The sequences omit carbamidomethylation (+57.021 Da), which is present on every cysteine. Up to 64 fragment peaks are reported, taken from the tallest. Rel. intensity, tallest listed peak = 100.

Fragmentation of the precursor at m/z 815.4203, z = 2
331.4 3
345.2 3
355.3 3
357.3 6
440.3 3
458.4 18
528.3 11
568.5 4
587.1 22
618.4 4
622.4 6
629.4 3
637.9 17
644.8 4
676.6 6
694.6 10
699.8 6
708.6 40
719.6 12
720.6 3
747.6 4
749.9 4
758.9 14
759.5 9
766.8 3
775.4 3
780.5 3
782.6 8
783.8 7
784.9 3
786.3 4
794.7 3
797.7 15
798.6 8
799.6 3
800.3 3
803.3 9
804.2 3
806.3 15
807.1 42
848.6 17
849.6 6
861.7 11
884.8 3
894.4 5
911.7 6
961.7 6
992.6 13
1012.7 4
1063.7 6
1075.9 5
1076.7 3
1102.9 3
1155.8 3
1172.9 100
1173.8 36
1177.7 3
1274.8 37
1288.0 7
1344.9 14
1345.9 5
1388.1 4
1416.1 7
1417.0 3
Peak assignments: 1172.9 = y11, 708.6 = y14^2+, 1173.8 = y11 13C, 587.1 = y11^2+, 458.4 = b5, 848.6 = y8, 1344.9 = y13, 719.6 = y7, 782.6 = b8, 1288.0 = y12, 1416.1 = y14, 961.7 = y9, 849.6 = y8 13C, 911.7 = b9, 1345.9 = y13 13C, 1075.9 = y10, 618.4 = y6, 1012.7 = b10, 1155.8 = y11-17, 1417.0 = y14 13C, 331.4 = y3, 720.6 = y7 13C
Leading candidate: ITAGDPNLETTADALK
Match confidence: 99%
Modified residues: none; Calculated monoisotopic mass: 1628.8257 Da; Mass error: +0.2 ppm; Bond coverage: 10 of 15; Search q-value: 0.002; Precursor neutral mass: 1628.826 Da

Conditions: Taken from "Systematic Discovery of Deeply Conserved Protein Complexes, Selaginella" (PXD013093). organism=Selaginella moellendorffii. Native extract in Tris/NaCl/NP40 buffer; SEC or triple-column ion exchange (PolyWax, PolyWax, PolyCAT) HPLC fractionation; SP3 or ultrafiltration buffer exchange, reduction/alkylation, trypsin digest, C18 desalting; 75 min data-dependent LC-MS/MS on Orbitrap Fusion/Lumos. Protease used: trypsin. Measured on Orbitrap Fusion Lumos. The fragment scans are low resolution (about ±0.5 m/z).